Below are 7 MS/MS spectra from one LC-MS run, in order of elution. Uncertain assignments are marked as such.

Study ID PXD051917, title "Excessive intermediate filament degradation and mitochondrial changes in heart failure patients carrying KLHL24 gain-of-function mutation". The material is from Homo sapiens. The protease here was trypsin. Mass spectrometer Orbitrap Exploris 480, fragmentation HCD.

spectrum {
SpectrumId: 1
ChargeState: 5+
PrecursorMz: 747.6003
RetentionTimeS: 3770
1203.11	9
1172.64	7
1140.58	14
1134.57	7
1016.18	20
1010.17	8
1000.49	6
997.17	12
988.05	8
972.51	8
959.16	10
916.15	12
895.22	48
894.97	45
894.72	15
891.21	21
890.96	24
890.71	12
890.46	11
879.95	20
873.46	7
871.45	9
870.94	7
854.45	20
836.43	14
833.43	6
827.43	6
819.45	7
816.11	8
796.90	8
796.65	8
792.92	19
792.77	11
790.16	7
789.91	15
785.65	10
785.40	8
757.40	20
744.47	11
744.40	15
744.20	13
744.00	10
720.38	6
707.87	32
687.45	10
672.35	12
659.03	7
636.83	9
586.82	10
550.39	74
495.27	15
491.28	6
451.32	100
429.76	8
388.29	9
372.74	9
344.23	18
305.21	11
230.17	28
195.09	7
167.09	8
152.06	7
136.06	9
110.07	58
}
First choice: [TMTpro]-GEAAAERPGEAAVASSPSK[TMTpro]AN[Deamidated]GQENGHVK[TMTpro] as its M+1 isotope
ID confidence: fairly confident, 90%
Other contenders: none
Chemical formula: C139[13C]21H261N41[15N]6O54; Observed mass: 3732.965 Da (M+1 peak)
Fragment matches: 451.32 [y1 +K[TMTpro]] | 550.39 [y2 +V] | 687.45 [y3 +H] | 344.23 [y3^2] | 744.47 [y4 +G] | 372.74 [y4^2] | 429.76 [y5^2 +N] | 1172.64 [y8 +GQE] | 586.82 [y8^2] | 988.05 [y13^2] | 659.03 [y13^3] | 491.28 [b2 +[TMTpro]-GE] | 833.43 [b6] | 495.27 [b7^2 +R] | 636.83 [b10^2 +PGE] | 672.35 [b11^2 +A] | 707.87 [b12^2 +A] | 757.40 [b13^2 +V] | 792.92 [b14^2 +A] | 836.43 [b15^2 +S] | 879.95 [b16^2 +S] | 816.11 [b20^3] | 854.45 [b21^3 +N[Deamidated]] | 873.46 [b22^3 +G] | 916.15 [b23^3 +Q] | 959.16 [b24^3 +E] | 997.17 [b25^3 +N] | 1016.18 [b26^3 +G] | 972.51 [b7-17] | 827.43 [b15-18^2] | 870.94 [b16-18^2] | 744.00 [precursor-17^5] | 167.09 [int GH-28] | 195.09 [int GH] | 110.07 [Imm-H] | 305.21 [whole tag] | 744.20 [precursor-17^5 M+1] | 744.40 [precursor-17^5 M+2] | 871.45 [b16-18^2 M+1]

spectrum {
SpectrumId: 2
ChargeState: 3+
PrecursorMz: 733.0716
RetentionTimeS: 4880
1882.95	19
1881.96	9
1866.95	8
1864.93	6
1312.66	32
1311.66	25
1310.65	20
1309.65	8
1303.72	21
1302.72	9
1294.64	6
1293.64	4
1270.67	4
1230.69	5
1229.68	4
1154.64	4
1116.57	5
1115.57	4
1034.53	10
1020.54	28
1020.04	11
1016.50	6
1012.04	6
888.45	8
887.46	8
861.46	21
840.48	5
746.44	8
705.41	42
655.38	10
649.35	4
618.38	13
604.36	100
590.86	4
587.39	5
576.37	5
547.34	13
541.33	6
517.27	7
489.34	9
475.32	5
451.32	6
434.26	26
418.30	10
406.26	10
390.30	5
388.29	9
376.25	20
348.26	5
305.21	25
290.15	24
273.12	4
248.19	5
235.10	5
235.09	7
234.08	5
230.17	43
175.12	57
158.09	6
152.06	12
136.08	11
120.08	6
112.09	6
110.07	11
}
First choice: [TMTpro]-TNEK[TMTpro]VELQELNDR as its M+1 isotope
ID confidence: fairly confident, 85%
Other contenders: something unlisted (doubtful, 15%)
Chemical formula: C81[13C]14H160N22[15N]4O32; Observed mass: 2196.193 Da (M+1 peak)
Fragment matches: 175.12 [y1 +R] | 290.15 [y2 +D] | 517.27 [y4 +LN] | 887.46 [y7 +LQE] | 1016.50 [y8 +E] | 1115.57 [y9 +V] | 406.26 [b1 +[TMTpro]-T] | 649.35 [b3 +NE] | 541.33 [b4^2 +K[TMTpro]] | 590.86 [b5^2 +V] | 655.38 [b6^2 +E] | 840.48 [b9^2 +LQE] | 158.09 [y1-17] | 273.12 [y2-17] | 112.09 [Imm-R-17] | 305.21 [whole tag] | 1116.57 [y9 M+1]

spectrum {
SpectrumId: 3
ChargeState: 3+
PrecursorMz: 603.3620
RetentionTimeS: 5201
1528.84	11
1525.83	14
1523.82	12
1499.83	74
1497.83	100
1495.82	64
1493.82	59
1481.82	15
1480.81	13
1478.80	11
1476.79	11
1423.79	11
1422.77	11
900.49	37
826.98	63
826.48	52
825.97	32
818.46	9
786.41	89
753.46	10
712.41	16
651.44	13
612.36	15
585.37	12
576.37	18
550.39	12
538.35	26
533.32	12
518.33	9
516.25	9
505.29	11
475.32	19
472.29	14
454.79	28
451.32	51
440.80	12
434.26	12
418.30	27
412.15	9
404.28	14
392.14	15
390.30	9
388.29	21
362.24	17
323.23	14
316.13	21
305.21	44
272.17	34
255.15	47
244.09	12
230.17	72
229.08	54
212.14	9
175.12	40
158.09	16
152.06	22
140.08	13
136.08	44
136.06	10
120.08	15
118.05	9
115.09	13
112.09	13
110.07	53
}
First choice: [TMTpro]-GNK[TMTpro]PW[Dioxidation]ISLPR
ID confidence: fairly confident, 90%
Other contenders: none
Chemical formula: C70[13C]14H136N18[15N]4O21; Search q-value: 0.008; Observed mass: 1807.064 Da
Fragment matches: 175.12 [y1 +R] | 272.17 [y2 +P] | 472.29 [y4 +SL] | 585.37 [y5 +I] | 900.49 [y7 +PW[Dioxidation]] | 362.24 [b1 +[TMTpro]-G] | 454.79 [b3^2 +NK[TMTpro]] | 612.36 [b5^2 +PW[Dioxidation]] | 712.41 [b7^2 +IS] | 158.09 [y1-17] | 255.15 [y2-17] | 786.41 [y6-17] | 516.25 [int PW[Dioxidation]IS] | 112.09 [Imm-R-17] | 305.21 [whole tag]

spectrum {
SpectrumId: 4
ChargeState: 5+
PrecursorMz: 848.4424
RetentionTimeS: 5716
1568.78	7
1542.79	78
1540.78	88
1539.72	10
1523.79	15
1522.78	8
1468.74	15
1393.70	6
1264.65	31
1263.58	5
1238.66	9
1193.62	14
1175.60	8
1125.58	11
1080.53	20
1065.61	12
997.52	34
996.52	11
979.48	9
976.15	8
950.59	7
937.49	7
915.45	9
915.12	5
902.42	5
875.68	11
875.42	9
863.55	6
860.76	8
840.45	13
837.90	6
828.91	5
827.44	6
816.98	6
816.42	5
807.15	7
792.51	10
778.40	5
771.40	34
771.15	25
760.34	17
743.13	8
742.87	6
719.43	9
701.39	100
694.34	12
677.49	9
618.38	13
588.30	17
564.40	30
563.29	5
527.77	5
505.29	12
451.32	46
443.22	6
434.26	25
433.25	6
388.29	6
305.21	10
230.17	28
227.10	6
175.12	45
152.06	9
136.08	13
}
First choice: [TMTpro]-QREEQAEPDGTEEADK[TMTpro]SAYLM[Oxidation]GLNSADLLK[TMTpro] as its M+1 isotope
ID confidence: leaning, 75%
Other contenders: [TMTpro]-QREEQAEPDGTEEADK[TMTpro]SAYLM[Oxidation]GLN[Deamidated]SADLLK[TMTpro] (doubtful, 15%)
Observed mass: 4237.176 Da (M+1 peak)
Fragment matches (best match): 451.32 [y1 +K[TMTpro]] | 564.40 [y2 +L] | 677.49 [y3 +L] | 792.51 [y4 +D] | 863.55 [y5 +A] | 950.59 [y6 +S] | 1175.60 [b7] | 588.30 [b7^2] | 694.34 [b9^2 +PD] | 837.90 [b12^2 +GTE] | 902.42 [b13^2 +E] | 860.76 [b18^3] | 915.12 [b19^3 +Y] | 1522.78 [y23-18^2] | 701.39 [b3-17] | 136.08 [Imm-Y] | 305.21 [whole tag] | 915.45 [b19^3 M+1]

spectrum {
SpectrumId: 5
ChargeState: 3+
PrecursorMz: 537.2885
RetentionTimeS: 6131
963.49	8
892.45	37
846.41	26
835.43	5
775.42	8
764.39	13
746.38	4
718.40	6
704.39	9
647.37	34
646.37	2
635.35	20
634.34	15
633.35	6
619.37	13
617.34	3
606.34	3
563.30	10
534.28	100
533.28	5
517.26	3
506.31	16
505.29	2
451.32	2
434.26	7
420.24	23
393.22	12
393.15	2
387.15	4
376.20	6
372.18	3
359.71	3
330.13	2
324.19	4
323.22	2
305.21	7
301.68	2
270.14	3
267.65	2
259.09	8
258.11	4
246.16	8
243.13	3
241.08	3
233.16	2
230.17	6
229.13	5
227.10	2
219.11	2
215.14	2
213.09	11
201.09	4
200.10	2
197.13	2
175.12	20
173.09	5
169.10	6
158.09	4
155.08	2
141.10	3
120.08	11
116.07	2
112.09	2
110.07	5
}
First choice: [TMTpro]-N[Deamidated]NLAGAEELFAR
ID confidence: fairly confident, 95%
Other contenders: none
Chemical formula: C64[13C]7H113N17[15N]2O23; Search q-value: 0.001; Observed mass: 1608.844 Da
Fragment matches: 175.12 [y1 +R] | 246.16 [y2 +A] | 393.22 [y3 +F] | 506.31 [y4 +L] | 635.35 [y5 +E] | 764.39 [y6 +E] | 835.43 [y7 +A] | 892.45 [y8 +G] | 963.49 [y9 +A] | 420.24 [b1 +[TMTpro]-N[Deamidated]] | 534.28 [b2 +N] | 647.37 [b3 +L] | 718.40 [b4 +A] | 775.42 [b5 +G] | 158.09 [y1-17] | 229.13 [y2-17] | 376.20 [y3-17] | 617.34 [y5-18] | 746.38 [y6-18] | 517.26 [b2-17] | 619.37 [a3] | 173.09 [int AE-28] | 200.10 [int AGA] | 201.09 [int AE] | 215.14 [int EL-28] | 219.11 [int FA] | 241.08 [int EE-18] | 243.13 [int EL] | 258.11 [int GAE] | 259.09 [int EE] | 330.13 [int AEE] | 372.18 [int EEL] | 387.15 [int GAEE] | 112.09 [Imm-R-17] | 120.08 [Imm-F] | 305.21 [whole tag]

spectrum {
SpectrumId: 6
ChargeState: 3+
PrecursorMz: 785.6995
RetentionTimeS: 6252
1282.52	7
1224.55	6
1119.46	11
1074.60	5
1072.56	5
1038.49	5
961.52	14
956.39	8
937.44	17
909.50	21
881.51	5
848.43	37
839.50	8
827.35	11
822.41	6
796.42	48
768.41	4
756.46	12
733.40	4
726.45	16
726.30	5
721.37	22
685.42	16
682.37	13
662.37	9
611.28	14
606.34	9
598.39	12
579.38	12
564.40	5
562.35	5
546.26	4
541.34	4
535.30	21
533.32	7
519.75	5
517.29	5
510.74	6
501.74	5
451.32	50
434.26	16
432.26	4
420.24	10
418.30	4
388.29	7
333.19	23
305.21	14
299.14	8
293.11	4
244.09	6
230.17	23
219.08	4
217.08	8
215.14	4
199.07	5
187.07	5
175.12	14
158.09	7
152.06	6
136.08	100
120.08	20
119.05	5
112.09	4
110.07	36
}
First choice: [TMTpro]-ETFNLYYYETDYDTGR as its M+1 isotope
ID confidence: confident, 99%
Other contenders: none
Chemical formula: C101[13C]7H149N21[15N]2O36; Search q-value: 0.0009; Observed mass: 2354.077 Da (M+1 peak)
Fragment matches: 175.12 [y1 +R] | 333.19 [y3 +TG] | 611.28 [y5 +YD] | 726.30 [y6 +D] | 827.35 [y7 +T] | 956.39 [y8 +E] | 1119.46 [y9 +Y] | 1282.52 [y10 +Y] | 434.26 [b1 +[TMTpro]-E] | 535.30 [b2 +T] | 682.37 [b3 +F] | 796.42 [b4 +N] | 909.50 [b5 +L] | 1072.56 [b6 +Y] | 158.09 [y1-17] | 517.29 [b2-18] | 768.41 [a4] | 881.51 [a5] | 199.07 [int TD-18] | 217.08 [int TD] | 293.11 [int YE] | 112.09 [Imm-R-17] | 120.08 [Imm-F] | 136.08 [Imm-Y] | 305.21 [whole tag]

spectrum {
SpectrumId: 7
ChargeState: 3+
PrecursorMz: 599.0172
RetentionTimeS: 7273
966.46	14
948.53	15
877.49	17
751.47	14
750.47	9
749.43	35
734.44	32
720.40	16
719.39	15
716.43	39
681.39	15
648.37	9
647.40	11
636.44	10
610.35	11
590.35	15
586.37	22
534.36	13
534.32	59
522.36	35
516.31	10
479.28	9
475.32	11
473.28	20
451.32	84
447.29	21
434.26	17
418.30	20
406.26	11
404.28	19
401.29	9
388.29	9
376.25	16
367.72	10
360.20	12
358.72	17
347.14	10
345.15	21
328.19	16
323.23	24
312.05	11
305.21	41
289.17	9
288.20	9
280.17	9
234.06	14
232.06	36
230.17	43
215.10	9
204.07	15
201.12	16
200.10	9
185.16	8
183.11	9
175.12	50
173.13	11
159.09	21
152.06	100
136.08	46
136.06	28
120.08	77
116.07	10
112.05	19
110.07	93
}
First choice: [TMTpro]-AASISLAQYLINAR
ID confidence: confident, 99%
Other contenders: none
Chemical formula: C74[13C]7H136N20[15N]2O23; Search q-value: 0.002; Observed mass: 1794.030 Da; Peptide ends: one end was not made by the enzyme
Fragment matches: 175.12 [y1 +R] | 360.20 [y3 +NA] | 473.28 [y4 +I] | 586.37 [y5 +L] | 749.43 [y6 +Y] | 877.49 [y7 +Q] | 948.53 [y8 +A] | 376.25 [b1 +[TMTpro]-A] | 447.29 [b2 +A] | 534.32 [b3 +S] | 647.40 [b4 +I] | 734.44 [b5 +S] | 516.31 [b3-18] | 716.43 [b5-18] | 136.08 [Imm-Y] | 305.21 [whole tag]